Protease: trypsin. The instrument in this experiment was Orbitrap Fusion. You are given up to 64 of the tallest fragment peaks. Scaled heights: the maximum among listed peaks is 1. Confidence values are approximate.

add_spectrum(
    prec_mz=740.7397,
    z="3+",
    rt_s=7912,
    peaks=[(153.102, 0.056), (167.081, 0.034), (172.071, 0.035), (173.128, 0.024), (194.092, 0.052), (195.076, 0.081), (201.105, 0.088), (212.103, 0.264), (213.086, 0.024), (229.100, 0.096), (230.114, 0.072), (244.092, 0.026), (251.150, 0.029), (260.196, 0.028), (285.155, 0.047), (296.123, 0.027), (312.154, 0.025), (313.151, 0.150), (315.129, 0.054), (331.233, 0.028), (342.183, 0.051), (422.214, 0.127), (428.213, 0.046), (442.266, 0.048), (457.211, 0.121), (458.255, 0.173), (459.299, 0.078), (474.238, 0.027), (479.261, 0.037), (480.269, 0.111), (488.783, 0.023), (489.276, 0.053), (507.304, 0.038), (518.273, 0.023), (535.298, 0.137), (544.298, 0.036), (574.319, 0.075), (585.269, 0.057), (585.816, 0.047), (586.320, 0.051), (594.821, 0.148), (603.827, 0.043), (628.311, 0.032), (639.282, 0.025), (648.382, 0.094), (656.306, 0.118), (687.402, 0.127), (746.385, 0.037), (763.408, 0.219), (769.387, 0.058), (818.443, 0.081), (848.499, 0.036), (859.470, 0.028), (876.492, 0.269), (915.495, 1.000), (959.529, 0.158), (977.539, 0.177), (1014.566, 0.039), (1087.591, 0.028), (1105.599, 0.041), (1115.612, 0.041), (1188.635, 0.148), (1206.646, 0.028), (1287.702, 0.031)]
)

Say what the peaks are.
m/z 260.196: y(2)
m/z 331.233: y(3)
m/z 574.319: y(5)
m/z 687.402: y(6)
m/z 818.443: y(7)
m/z 915.495: y(8)
m/z 458.255: y(8)^2+
m/z 1014.566: y(9)
m/z 1115.612: y(10)
m/z 172.071: b(2)
m/z 285.155: b(3)
m/z 422.214: b(4)
m/z 535.298: b(5)
m/z 648.382: b(6)
m/z 763.408: b(7)
m/z 876.492: b(8)
m/z 977.539: b(9)
m/z 489.276: b(9)^2+
m/z 1105.599: b(10)
m/z 1206.646: b(11)
m/z 603.827: b(11)^2+
m/z 442.266: y(4)-NH3
m/z 518.273: b(5)-NH3
m/z 746.385: b(7)-NH3
m/z 859.470: b(8)-NH3
m/z 959.529: b(9)-H2O
m/z 480.269: b(9)-H2O^2+
m/z 1087.591: b(10)-H2O
m/z 544.298: b(10)-H2O^2+
m/z 1188.635: b(11)-H2O
m/z 594.821: b(11)-H2O^2+
m/z 1287.702: b(12)-H2O
m/z 507.304: a(5)
m/z 848.499: a(8)
m/z 201.105: internal PM-CO
m/z 212.103: internal TQ-H2O
m/z 229.100: internal PM
m/z 230.114: internal TQ
m/z 244.092: internal DQ
m/z 251.150: internal IH
m/z 315.129: internal DQA
m/z 342.183: internal PML
m/z 428.213: internal LDQA
m/z 457.211: internal PMLD
m/z 479.261: internal HILD
m/z 585.269: internal PMLDQ
m/z 656.306: internal PMLDQA

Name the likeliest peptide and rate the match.
1. NGIHILDLTQTVPMLDQALK (99%)

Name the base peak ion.
m/z 915.495 corresponds to y(8), i.e. the last 8 residues (PMLDQALK), charge 1+.

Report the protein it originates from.
Small ribosomal subunit protein uS2 (rpsB, Q5LRZ4, Ruegeria pomeroyi), residues 38 to 57.